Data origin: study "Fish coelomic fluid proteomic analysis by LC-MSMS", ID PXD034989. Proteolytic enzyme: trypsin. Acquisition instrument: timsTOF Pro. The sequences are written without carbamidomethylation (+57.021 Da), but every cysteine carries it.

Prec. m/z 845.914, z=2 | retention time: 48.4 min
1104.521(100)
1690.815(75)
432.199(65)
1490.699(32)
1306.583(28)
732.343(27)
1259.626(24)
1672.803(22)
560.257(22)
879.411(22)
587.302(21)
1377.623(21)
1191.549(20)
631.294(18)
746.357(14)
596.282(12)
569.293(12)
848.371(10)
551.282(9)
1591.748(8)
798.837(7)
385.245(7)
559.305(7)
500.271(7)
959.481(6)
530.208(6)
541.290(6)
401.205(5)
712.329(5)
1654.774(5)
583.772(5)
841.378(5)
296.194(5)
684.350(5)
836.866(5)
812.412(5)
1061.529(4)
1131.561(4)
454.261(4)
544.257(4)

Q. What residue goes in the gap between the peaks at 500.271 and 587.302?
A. They sit 87.031 apart, and that matches serine (S) (residue mass 87.032).

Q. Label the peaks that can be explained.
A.
b3-H2O: 296.194
b4: 385.245
internal TLAD: 401.205
y3: 432.199
b5: 500.271
y9-NH3++: 544.257
a6: 559.305
y4: 560.257
b6-H2O: 569.293
b6: 587.302
y10++: 596.282
y5: 631.294
b7: 684.350
y6: 732.343
b8: 812.412
y7: 879.411
b9: 959.481
y9: 1104.521
b11: 1131.561
y10: 1191.549
b12: 1259.626
y11: 1306.583
y12: 1377.623
y13: 1490.699
y14: 1591.748
parent: 1690.815

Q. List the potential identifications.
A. VTLADSPQFTAQPCR, probability 99%

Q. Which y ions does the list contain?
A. y3, y4, y5, y6, y7, y9, y10, y11, y12, y13 and y14.

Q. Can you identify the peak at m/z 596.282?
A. m/z 596.282 is assigned as y10++, that is, the last 10 residues (SPQFTAQPCR), charge 2+.

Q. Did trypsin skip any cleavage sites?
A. Missed sites: 0.

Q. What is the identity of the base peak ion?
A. The ion y9 gives the peak at m/z 1104.521; it corresponds to the last 9 residues (PQFTAQPCR), charge 1+.